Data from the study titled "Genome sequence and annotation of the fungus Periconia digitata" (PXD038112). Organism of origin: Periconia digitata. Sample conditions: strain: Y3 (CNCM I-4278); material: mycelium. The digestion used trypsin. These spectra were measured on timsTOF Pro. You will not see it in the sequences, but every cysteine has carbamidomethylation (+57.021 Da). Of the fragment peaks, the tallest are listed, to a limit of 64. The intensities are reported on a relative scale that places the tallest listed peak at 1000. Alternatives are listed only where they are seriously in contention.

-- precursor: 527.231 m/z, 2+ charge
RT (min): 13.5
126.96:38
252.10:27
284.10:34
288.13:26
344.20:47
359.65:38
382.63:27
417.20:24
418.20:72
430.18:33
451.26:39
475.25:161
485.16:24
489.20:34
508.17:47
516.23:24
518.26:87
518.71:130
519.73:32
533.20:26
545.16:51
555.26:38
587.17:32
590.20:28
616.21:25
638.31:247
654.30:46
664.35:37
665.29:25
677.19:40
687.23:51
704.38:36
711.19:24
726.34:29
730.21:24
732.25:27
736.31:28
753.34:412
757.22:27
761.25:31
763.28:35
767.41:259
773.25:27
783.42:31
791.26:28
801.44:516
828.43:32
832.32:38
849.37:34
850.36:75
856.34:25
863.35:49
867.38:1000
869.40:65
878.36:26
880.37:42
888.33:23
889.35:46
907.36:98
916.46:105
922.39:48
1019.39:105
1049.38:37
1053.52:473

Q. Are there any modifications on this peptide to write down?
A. No modifications to list.

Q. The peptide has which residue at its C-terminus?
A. K, lysine.

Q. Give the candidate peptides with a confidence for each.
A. WNDYDNVK
How sure: 99%
Other candidates: n/a

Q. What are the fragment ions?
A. 284.10 [b2-NH3], 475.25 [y4], 518.71 [p-NH3++], 638.31 [y5], 736.31 [y6-NH3], 753.34 [y6], 791.26 [b6-NH3], 849.37 [y7-H2O], 850.36 [y7-NH3], 867.38 [y7], 889.35 [b7-H2O]

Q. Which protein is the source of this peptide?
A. Protein CASP (PDIGIT_LOCUS9597, A0A9W4UIB9), residues 396 to 403.